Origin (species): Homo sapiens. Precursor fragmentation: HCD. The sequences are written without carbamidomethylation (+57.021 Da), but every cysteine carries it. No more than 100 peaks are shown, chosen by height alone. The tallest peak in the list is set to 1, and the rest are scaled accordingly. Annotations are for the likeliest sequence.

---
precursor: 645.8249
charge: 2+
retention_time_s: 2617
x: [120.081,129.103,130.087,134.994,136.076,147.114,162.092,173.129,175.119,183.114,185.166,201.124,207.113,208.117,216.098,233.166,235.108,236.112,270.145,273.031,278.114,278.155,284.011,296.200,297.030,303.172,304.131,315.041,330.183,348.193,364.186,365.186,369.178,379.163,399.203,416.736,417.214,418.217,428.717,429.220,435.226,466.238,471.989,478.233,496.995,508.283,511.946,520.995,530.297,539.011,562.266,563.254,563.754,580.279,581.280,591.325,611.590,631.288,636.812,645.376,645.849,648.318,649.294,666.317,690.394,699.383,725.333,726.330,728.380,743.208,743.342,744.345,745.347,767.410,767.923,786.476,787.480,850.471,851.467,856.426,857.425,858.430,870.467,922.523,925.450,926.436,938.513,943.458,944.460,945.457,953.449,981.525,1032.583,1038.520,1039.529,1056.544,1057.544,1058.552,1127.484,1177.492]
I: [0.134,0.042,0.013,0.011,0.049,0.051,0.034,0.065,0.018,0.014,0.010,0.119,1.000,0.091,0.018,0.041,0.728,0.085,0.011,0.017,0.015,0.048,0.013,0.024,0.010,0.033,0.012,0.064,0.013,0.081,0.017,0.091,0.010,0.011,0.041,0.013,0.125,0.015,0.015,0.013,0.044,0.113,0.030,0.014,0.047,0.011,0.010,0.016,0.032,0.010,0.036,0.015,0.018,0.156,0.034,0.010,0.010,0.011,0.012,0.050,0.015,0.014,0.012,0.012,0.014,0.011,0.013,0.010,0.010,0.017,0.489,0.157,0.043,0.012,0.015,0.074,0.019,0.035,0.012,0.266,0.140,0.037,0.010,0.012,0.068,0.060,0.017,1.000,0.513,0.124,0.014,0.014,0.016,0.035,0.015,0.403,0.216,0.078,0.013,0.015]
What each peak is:
  147.114 y1 +K
  278.155 y2 +M
  365.186 y3 +S
  466.238 y4 +T
  580.279 y5 +N
  743.342 y6 +Y
  856.426 y7 +L
  428.717 y7(2+)
  943.458 y8 +S
  1056.544 y9 +I
  235.108 b2 +SF
  348.193 b3 +I
  435.226 b4 +S
  129.103 y1-H2O
  130.087 y1-NH3
  562.266 y5-H2O
  563.254 y5-NH3
  725.333 y6-H2O
  925.450 y8-H2O
  926.436 y8-NH3
  330.183 b3-H2O
  417.214 b4-H2O
  530.297 b5-H2O
  207.113 a2
  173.129 IS-CO internal
  183.114 IS-H2O internal
  201.124 IS internal
  216.098 NT internal
  278.114 YN internal
  364.186 SLY internal
  379.163 YNT internal
  478.233 SLYN internal
  120.081 Imm-F
  136.076 Imm-Y
  208.117 a2+i
  236.112 b2+i
  418.217 b4-H2O+i
  429.220 y7(2+)+i
  581.280 y5+i
  726.330 y6-H2O+i
  744.345 y6+i
  745.347 y6+2i
  857.425 y7+i
  858.430 y7+2i
  944.460 y8+i
  945.457 y8+2i
  1057.544 y9+i
  1058.552 y9+2i
Possible peptides:
1. SFISLYNTSMK (confidence 0.99)
Molecular formula: C58H91N13O18S; Monoisotopic mass: 1289.6326 Da; Intensity explained: 87%; Protein: ER lumen protein-retaining receptor 2 (KDELR2, P33947); Position in protein: 54-64; Measured neutral mass: 1289.635 Da